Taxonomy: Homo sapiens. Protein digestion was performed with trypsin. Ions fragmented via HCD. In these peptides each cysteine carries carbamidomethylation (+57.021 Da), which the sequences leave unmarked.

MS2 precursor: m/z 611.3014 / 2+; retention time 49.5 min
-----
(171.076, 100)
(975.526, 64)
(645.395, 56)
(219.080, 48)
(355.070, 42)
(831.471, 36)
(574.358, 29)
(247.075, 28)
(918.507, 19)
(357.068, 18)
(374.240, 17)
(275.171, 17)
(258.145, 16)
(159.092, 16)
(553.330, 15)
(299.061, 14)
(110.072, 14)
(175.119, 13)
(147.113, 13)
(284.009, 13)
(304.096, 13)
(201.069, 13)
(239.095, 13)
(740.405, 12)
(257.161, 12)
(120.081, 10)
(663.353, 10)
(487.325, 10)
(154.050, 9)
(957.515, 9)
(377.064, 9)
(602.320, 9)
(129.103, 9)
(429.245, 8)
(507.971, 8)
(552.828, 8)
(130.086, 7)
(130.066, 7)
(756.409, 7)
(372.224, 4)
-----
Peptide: N[Deamidated]MGSWASLVQK
Confidence: 0.99
Modified residues: deamidation on N1 | Calculated monoisotopic mass: 1220.5860 Da | Precursor error: +1.9 ppm | Share of listed intensity explained: 54% | Bonds covered: 9 of 10 | Species: Homo sapiens | Measured neutral mass: 1220.588 Da | Order taken from the database: N1-M2
Matched peaks: y1 = 147.113, y2 = 275.171, y3 = 374.240, y4 = 487.325, y5 = 574.358, y6 = 645.395, y7 = 831.471, y8 = 918.507, y9 = 975.526, b2 = 247.075, b3 = 304.096, y1-H2O = 129.103, y1-NH3 = 130.086, y2-H2O = 257.161, y2-NH3 = 258.145, y9-H2O = 957.515, a2 = 219.080, immonium W = 159.092